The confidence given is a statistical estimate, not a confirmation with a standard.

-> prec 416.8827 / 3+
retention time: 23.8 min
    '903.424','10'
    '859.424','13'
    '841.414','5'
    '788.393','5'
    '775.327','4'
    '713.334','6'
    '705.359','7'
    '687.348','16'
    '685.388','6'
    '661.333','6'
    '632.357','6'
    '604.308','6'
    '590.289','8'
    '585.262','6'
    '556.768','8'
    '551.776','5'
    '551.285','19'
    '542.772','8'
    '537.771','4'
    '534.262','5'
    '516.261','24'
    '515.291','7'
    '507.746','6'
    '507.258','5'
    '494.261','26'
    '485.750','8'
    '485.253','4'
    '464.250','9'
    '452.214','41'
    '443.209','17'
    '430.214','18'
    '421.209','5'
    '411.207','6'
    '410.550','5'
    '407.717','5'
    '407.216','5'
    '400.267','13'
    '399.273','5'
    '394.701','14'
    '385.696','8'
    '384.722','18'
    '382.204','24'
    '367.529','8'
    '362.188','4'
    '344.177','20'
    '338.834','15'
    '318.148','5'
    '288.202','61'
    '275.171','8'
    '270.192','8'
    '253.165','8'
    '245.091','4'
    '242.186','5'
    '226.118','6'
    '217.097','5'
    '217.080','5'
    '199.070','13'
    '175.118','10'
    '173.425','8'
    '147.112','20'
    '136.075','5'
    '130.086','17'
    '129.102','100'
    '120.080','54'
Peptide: FNKTDRPDGAK 99%
Modified residues: none
Elemental formula: C53H85N17O18
Calculated mass: 1247.6258 Da
Mass error: +0.3 ppm
Residues whose order the peaks leave open: T4-D8, G9-A10
Labelled peaks:
120.08 → F immonium
129.10 → y(1)-H2O
130.09 → y(1)-NH3
147.11 → y(1)
245.09 → b(2)-NH3
275.17 → y(3)
411.21 → prec-NH3 3+
421.21 → y(8)-H2O 2+
430.21 → y(8) 2+
485.25 → y(9)-H2O 2+
485.75 → y(9)-NH3 2+
494.26 → y(9) 2+
551.29 → y(10) 2+
841.41 → y(8)-H2O
859.42 → y(8)

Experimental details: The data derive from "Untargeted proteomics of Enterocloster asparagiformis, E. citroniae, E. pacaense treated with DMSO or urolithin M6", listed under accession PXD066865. Enzyme: trypsin. Analysis was carried out on Orbitrap Fusion.